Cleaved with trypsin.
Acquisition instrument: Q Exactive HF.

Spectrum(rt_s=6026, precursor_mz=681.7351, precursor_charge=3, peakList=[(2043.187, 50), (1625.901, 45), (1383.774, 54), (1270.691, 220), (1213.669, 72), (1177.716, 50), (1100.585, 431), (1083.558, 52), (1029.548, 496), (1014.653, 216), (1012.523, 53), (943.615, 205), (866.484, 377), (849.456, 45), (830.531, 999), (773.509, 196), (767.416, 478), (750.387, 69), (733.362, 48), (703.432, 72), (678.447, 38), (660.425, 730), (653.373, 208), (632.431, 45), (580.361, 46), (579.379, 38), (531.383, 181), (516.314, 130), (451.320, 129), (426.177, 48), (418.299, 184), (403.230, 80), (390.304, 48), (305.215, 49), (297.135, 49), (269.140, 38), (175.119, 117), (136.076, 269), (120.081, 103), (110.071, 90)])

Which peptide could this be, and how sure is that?
1. (tmtpro)-ILEIGLAYVNHLVER: 0.99

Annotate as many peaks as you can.
175.119 -> y1+, 403.230 -> y3+, 516.314 -> y4+, 653.373 -> y5+, 767.416 -> y6+, 866.484 -> y7+, 1029.548 -> y8+, 1100.585 -> y9+, 1213.669 -> y10+, 1270.691 -> y11+, 1383.774 -> y12+, 1625.901 -> y14+, 418.299 -> b1+, 531.383 -> b2+, 660.425 -> b3+, 773.509 -> b4+, 830.531 -> b5+, 943.615 -> b6+, 1014.653 -> b7+, 1177.716 -> b8+, 750.387 -> y6-NH3+, 849.456 -> y7-NH3+, 1012.523 -> y8-NH3+, 1083.558 -> y9-NH3+, 390.304 -> a1+, 632.431 -> a3+, 2043.187 -> parent+, 110.071 -> immonium H, 136.076 -> immonium Y, 305.215 -> whole tag

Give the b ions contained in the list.
b1, b2, b3, b4, b5, b6, b7 and b8.